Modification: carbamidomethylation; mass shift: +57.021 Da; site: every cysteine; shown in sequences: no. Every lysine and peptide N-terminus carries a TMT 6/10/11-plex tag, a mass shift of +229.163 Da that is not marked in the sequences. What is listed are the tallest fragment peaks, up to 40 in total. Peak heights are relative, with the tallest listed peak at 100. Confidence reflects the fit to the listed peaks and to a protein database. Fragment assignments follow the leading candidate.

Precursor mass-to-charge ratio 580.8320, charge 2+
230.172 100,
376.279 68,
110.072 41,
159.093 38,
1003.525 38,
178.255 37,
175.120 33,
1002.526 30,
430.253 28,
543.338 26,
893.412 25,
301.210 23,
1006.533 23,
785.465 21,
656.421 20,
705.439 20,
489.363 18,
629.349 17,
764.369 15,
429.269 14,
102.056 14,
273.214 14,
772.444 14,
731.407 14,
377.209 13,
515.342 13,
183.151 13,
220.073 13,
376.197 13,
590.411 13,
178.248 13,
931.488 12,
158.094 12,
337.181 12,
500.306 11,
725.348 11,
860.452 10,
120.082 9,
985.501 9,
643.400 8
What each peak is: cleaved tag 230.17; y1 175.12; b2 430.25; b3 543.34; b1 301.21; b5 785.47; b4 656.42; imm(E) 102.06; a1 273.21; y6 731.41; a3 515.34; y3 376.20; y1-NH3 158.09; y7 860.45
Leading candidate: AELLENSR
Match confidence: 0.99
Alternatives: none found
Modified residues: only the fixed ones; Calculated mass: 1159.6400 Da; Backbone bonds with an ion: 6 of 7; Source protein: Transcriptional regulator, CdaR (Dhaf_4574, B8FWS7); Position in protein: 133-140; Taxon: Desulfitobacterium hafniense; Order not fixed by the main ion series: N6-S7

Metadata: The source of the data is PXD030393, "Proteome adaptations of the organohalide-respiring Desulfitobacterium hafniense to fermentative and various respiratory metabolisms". The material is from Desulfitobacterium hafniense DCB-2. Conditions of this sample: strain: DCB-2; material: cells; extract: OFF-Gel peptide fraction; fraction: 02. Protein cleavage by trypsin. Instrument: Orbitrap Fusion Lumos, HCD.